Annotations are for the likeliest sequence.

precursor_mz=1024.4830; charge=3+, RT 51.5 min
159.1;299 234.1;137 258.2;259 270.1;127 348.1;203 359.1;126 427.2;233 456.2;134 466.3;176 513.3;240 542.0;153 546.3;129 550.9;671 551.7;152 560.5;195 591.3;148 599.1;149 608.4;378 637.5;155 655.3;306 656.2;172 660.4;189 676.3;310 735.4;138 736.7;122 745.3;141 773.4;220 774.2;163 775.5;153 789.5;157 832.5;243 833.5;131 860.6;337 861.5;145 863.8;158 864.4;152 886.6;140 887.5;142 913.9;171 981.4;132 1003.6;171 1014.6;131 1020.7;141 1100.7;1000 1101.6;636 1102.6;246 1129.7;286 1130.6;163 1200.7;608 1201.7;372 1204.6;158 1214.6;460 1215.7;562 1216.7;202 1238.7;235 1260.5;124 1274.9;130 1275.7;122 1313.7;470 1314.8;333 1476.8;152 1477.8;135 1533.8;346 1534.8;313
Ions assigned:
y2: 234.1
y3: 348.1
y8: 745.3
y9: 832.5
y11: 1003.6
y12: 1100.7
y12^2: 550.9
y13: 1214.6
y16^2: 735.4
b4: 427.2
b7: 655.3
b5-H2O: 466.3
a5: 456.2
b10-NH3 or y20^2: 981.4
b7 M+1: 656.2
y9 M+1: 833.5
y12 M+1: 1101.6
Top hit: [Gln->pyro-Glu]-QVDTGNGPMDLFQTDAAINPGNSGGALVNSK (prob. 0.90)
Mods: cyclisation to pyroglutamate on the N-terminus; Formula: C129H203N37O48S; Error: -1.0 ppm; Intensity explained: 33%; Bond coverage: 10 of 30; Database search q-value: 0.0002; Measured neutral mass: 3070.427 Da; Order taken from the database: Q1-T4, G5-G7, P8-D15, A16-I18, G21-N22, G24-V28, S30-K31

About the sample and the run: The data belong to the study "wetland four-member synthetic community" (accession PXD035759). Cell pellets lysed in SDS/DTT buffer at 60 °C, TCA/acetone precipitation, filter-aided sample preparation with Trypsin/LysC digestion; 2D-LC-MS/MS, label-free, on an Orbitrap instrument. Recorded for this sample: organism: Ruminiclostridium cellulolyticum + Desulfovibrio vulgaris + Methanospirillum hungatei + Methanosaeta concilii; strain: H10 + Hildenborough + JF-1 + GP6; material: cells (quad-culture cell pellet); medium: modified VM medium with 10 g/L cellulose. The enzyme used for digestion was trypsin. MS2 spectra: HCD, acquired on LTQ Orbitrap Elite. Fragment masses are of low resolution, good to about 0.5 m/z.